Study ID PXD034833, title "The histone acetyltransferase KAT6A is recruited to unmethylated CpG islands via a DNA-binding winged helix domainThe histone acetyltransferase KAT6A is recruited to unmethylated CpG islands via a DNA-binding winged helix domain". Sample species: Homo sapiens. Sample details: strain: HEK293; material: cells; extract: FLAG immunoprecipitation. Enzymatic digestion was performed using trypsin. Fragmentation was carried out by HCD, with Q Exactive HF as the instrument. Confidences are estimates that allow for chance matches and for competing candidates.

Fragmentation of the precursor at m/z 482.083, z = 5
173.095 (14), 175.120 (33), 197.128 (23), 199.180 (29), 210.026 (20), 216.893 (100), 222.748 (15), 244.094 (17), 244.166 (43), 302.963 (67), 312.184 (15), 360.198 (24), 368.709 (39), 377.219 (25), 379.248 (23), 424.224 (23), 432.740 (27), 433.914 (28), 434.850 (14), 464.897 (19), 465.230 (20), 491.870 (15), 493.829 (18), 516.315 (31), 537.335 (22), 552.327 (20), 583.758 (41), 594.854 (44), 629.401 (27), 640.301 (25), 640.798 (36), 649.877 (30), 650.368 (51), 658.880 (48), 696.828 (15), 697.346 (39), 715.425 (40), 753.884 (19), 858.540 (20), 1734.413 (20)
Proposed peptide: KLHGTAQQLLQDSKTKIEVIR - almost certain, 99%
PTMs: none; Calculated monoisotopic mass: 2405.3754 Da; Matched intensity: 44%; Bonds covered: 12 of 20; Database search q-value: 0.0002; Source protein: Serine/threonine-protein kinase N2 (PKN2, Q16513); Neutral mass: 2405.379 Da
Annotation: y1 at 175.120; int. QD at 244.094; b7-NH3^2 at 360.198; b7^2 at 368.709; b3 at 379.248; b8-NH3^2 at 424.224; b8^2 at 432.740; y8^2 at 493.829; y4 at 516.315; y9^2 at 537.335; y10^2 at 594.854; y5 at 629.401; y11-H2O^2 at 649.877; y11-NH3^2 at 650.368; y11^2 at 658.880; y12^2 at 715.425; y7 at 858.540